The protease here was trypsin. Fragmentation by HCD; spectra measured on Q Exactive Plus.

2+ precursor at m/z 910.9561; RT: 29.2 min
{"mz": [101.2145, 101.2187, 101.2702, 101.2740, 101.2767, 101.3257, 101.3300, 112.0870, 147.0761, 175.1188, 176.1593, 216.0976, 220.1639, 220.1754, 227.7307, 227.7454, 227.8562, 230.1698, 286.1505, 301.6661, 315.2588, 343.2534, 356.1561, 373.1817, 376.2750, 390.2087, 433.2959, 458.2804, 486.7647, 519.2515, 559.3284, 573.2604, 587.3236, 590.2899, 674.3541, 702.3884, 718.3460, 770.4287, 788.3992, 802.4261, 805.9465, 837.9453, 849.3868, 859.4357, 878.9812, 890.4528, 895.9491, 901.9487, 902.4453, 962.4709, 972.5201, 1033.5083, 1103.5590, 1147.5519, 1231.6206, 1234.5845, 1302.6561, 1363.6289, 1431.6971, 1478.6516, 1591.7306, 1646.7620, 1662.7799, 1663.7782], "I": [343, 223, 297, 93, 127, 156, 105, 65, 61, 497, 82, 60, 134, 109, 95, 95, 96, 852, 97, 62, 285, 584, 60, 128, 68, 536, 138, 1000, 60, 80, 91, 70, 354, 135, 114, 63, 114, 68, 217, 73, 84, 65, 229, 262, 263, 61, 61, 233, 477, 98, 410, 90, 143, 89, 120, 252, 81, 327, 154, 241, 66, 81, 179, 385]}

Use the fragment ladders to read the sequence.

With m/z 910.9561 and charge 2+, the precursor has a neutral mass of 1819.898 Da.

y ladder, read from the C-terminal end, beginning with water plus a proton (19.018):
y1 175.1188: +156.1010 = R
y3 390.2087: +215.0899 = a gap, perhaps N + T, or Q + S
y4 519.2515: +129.0428 = E
y5 590.2899: +71.0384 = A
y6 718.3460: +128.0561 = Q
y7 849.3868: +131.0408 = M
y8 962.4709: +113.0841 = L/I
y9 1033.5083: +71.0374 = A
y10 1147.5519: +114.0436 = N
y11 1234.5845: +87.0326 = S
y12 1363.6289: +129.0444 = E
y13 1478.6516: +115.0227 = D
From the final y ion to the full peptide (MH+): 342.25 = L/I with the terminal +229.16

b series read N-terminus first; origin at a proton (1.007):
b1 343.2534: +342.2461 = L/I with the terminal +229.16
b2 458.2804: +115.0270 = D
b3 587.3236: +129.0432 = E
b4 674.3541: +87.0305 = S
b5 788.3992: +114.0451 = N
b6 859.4357: +71.0365 = A
b7 972.5201: +113.0844 = L/I
b8 1103.5590: +131.0389 = M
b9 1231.6206: +128.0616 = Q
b10 1302.6561: +71.0355 = A
b11 1431.6971: +129.0410 = E
From the end of the b ladder to the whole peptide (MH+, less water): 371.20 = a stretch of undetermined residues

Result: (+229.16)-LDESNALMQAE<gap 215.0899>R, incomplete where a mass is shown. Read L as L or I.

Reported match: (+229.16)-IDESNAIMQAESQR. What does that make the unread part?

215.0899 = SQ (calculated 215.091)
The whole peptide comes to 1819.894 Da, against 1819.898 measured.

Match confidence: 0.99
Fragment ions:
  175.1188 y(1)
  390.2087 y(3)
  519.2515 y(4)
  590.2899 y(5)
  718.3460 y(6)
  849.3868 y(7)
  962.4709 y(8)
  1033.5083 y(9)
  1147.5519 y(10)
  1234.5845 y(11)
  1363.6289 y(12)
  1478.6516 y(13)
  343.2534 b(1)
  458.2804 b(2)
  587.3236 b(3)
  674.3541 b(4)
  788.3992 b(5)
  859.4357 b(6)
  972.5201 b(7)
  1103.5590 b(8)
  1231.6206 b(9)
  1302.6561 b(10)
  1431.6971 b(11)
  286.1505 y(2)-NH3
  373.1817 y(3)-NH3
  573.2604 y(5)-NH3
  315.2588 a(1)
  559.3284 a(3)
  901.9487 p-H2O²⁺
  902.4453 p-NH3²⁺
  216.0976 int(SQ)
  112.0870 immonium R-NH3
  230.1698 intact tag